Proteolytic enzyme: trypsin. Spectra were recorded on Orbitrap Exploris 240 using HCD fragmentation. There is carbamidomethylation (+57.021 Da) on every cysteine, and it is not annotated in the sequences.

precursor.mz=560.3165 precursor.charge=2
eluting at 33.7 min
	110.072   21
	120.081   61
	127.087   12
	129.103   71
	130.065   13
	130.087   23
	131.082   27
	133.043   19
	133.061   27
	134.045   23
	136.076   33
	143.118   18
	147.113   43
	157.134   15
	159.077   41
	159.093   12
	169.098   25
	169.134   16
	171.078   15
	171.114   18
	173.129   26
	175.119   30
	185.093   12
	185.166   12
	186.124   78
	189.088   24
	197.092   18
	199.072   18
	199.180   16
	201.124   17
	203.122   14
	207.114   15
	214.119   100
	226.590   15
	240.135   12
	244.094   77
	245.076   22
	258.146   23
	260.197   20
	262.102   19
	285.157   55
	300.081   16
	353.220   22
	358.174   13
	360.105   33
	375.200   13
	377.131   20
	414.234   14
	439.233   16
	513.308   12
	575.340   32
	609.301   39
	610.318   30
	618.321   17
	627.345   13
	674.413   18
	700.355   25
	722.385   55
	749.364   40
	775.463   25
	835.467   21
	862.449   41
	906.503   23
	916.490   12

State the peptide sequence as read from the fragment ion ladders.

Precursor at m/z 560.3165 and 2+, hence neutral mass 1118.618 Da.

y ions: C-terminus first, starting mass water plus a proton (19.018):
y1 147.113: +128.095 = K
y3 375.200: +228.087 = tentatively M + P, or N + N, order unknown
y5 609.301: +234.101 = tentatively A + Y, or F + S, or H + P, order unknown
y6 722.385: +113.084 = L/I
y7 835.467: +113.082 = L/I
y8 906.503: +71.036 = A
Delta mass, final y ion to intact peptide (MH+): 213.12 = tentatively G + R, or N + V, order unknown

Here is the b series, read from the N-terminus and starting from a proton (1.007):
b2 214.119: +213.112 = tentatively G + R, or N + V, order unknown
b3 285.157: +71.038 = A

Result: <gap 213.112>ALL<gap 234.101><gap 228.087>K, incomplete where a mass is shown. L stands for leucine or isoleucine, which have the same mass.

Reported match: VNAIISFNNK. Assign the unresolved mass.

213.112: VN, 213.111 by calculation
234.101: SF, 234.100 by calculation
228.087: NN, 228.086 by calculation
The peptide's calculated mass is 1118.608 Da.

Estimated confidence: 0.99
Peak identities: 120.081: immonium F, 129.103: y1-H2O, 130.087: y1-NH3, 147.113: y1, 186.124: a2, 197.092: b2-NH3, 214.119: b2, 285.157: b3, 358.174: y3-NH3, 375.200: y3, 609.301: y5, 722.385: y6, 835.467: y7, 906.503: y8
Another precursor seems to contribute: SAVLMNLESR, 2+, precursor 560.30. Ions: 159.077: b2, 175.119: y1, 258.146: b3, 618.321: y5, 749.364: y6, 862.449: y7